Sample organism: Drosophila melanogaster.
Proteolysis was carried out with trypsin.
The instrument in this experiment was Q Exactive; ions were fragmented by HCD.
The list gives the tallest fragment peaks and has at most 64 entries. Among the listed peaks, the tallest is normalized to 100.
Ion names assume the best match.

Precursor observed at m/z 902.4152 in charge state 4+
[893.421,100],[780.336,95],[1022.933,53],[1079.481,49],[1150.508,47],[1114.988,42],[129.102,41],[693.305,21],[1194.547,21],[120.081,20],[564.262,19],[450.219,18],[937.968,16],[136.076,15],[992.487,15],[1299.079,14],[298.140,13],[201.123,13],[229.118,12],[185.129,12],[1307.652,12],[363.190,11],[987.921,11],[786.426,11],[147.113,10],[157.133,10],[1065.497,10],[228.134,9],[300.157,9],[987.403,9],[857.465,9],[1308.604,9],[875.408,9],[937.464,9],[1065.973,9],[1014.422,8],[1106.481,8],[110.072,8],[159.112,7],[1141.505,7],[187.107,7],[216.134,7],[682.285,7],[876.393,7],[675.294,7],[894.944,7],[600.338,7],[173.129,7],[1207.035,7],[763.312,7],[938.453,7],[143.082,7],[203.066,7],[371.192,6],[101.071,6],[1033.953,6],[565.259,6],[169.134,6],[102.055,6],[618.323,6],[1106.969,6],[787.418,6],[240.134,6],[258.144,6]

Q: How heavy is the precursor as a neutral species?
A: The neutral mass is 3605.632 Da, from (m/z − 1.00728) × 4.

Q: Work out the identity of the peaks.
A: 147.113: y1, 363.190: y3, 450.219: y4, 564.262: y5, 693.305: y6, 780.336: y7, 893.421: y8, 992.487: y9, 1194.547: y11, 1065.497: y20++, 618.323: b6, 987.403: b17++, 1022.933: b18++, 682.285: b18+++, 1079.481: b19++, 1114.988: b20++, 1150.508: b21++, 129.102: y1-H2O, 258.144: y2-H2O, 763.312: y7-NH3, 875.408: y8-H2O, 876.393: y8-NH3, 1014.422: b18-NH3++, 1106.481: b20-NH3++, 1141.505: b21-H2O++, 1299.079: b24-H2O++, 143.082: internal AA, 157.133: internal AI-CO, 159.112: internal SV-CO, 173.129: internal LS-CO, 185.129: internal AI, 187.107: internal SV, 201.123: internal LS, 203.066: internal DS, 216.134: internal SK, 229.118: internal LD, 300.157: internal DAI, 371.192: internal DAIA, 101.071: imm(Q), 102.055: imm(E), 110.072: imm(H), 120.081: imm(F)

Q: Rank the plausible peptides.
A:
- FSKPGTPEDNFEQEHDDAIAALDSVLSENSSEK, 99%

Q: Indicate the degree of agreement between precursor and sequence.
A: The error is +1.0 ppm relative to the theoretical m/z of 902.4143.